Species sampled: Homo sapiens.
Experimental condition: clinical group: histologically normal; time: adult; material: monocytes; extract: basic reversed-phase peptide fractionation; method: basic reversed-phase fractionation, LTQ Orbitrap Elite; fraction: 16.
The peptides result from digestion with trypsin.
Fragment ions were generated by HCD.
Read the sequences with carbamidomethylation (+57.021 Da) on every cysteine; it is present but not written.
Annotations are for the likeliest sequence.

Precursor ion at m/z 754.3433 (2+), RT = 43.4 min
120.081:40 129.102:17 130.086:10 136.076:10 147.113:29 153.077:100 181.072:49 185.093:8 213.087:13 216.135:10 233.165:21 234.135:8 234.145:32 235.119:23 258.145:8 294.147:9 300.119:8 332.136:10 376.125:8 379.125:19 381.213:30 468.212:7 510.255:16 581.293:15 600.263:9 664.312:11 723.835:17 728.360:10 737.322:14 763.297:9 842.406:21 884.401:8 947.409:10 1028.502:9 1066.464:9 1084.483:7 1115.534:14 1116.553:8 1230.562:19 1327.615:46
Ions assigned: {"y1": 147.113, "y2": 234.145, "y3": 381.213, "y4": 510.255, "y5": 581.293, "y6": 728.360, "y7": 842.406, "y9": 1028.502, "y10": 1115.534, "y11": 1230.562, "y12": 1327.615, "y12^2": 664.312, "b1": 181.072, "y1-18": 129.102, "y1-17": 130.086, "y2-18": 216.135, "b7-17": 763.297, "a1": 153.077, "int. PD-28": 185.093, "int. PD": 213.087, "int. PDS": 300.119, "int. PDSSVN": 600.263, "immonium F": 120.081}
Proposed sequence: [+43.0058]-HPDSSVNFAEFSK - 99%
PTMs: carbamylation on the N-terminus; Molecular formula: C66H94N18O23; Monoisotopic mass: 1506.6739 Da; Mass error: -1.2 ppm; Share of listed intensity explained: 73%; Bond coverage: 11 of 12; Organism: Homo sapiens; Residues whose order the peaks leave open: S5-V6